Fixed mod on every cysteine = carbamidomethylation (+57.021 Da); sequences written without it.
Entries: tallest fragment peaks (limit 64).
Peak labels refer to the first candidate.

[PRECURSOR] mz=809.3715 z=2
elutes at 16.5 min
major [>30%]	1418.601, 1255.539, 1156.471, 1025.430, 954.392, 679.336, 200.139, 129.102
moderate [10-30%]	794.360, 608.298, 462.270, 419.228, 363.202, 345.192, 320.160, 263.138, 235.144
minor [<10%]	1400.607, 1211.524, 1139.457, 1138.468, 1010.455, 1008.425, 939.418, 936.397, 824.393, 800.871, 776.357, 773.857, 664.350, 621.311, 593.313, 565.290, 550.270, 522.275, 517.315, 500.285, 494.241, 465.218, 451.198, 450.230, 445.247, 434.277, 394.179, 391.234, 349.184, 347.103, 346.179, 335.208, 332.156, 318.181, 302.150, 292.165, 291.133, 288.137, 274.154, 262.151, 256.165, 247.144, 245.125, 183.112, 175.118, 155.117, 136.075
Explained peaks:
- y1 +R, 175.118
- y2 +S, 262.151
- y3 +S, 349.184
- y4 +T, 450.230
- y6 +GT, 608.298
- y7 +A, 679.336
- y8 +D, 794.360
- y9 +C, 954.392
- y10 +A, 1025.430
- y11 +M, 1156.471
- y12 +V, 1255.539
- y13 +Y, 1418.601
- y14++ +K, 773.857
- b2 +AK, 200.139
- b3 +Y, 363.202
- b4 +V, 462.270
- b5 +M, 593.313
- b6 +A, 664.350
- y2-NH3, 245.125
- y3-NH3, 332.156
- y8-H2O, 776.357
- y11-H2O, 1138.468
- b2-NH3, 183.112
- b3-H2O, 345.192
- b3-NH3, 346.179
- b4-NH3, 445.247
- a3, 335.208
- a4, 434.277
- int(YV-CO), 235.144
- int(YV), 263.138
- int(KY), 292.165
- int(ACD), 347.103
- int(KYV), 391.234
- int(YVM), 394.179
- int(YVMA), 465.218
- int(KYVM), 522.275
- Imm-Y, 136.075
Candidates:
- AKYVMACDAGTTSSR, probability 0.99
PTMs: only the fixed ones
Chemical formula: C65H108N20O24S2
Calculated mass: 1616.7287 Da
Source protein: Glycerol kinase (glpK, E6MJW5)
Observed mass: 1616.728 Da

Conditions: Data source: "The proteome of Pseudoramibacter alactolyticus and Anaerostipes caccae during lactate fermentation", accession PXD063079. Organisms in this study: Anaerostipes caccae and Pseudoramibacter alactolyticus. enzyme=trypsin. Instrument used: Q Exactive. Fragmentation used: HCD.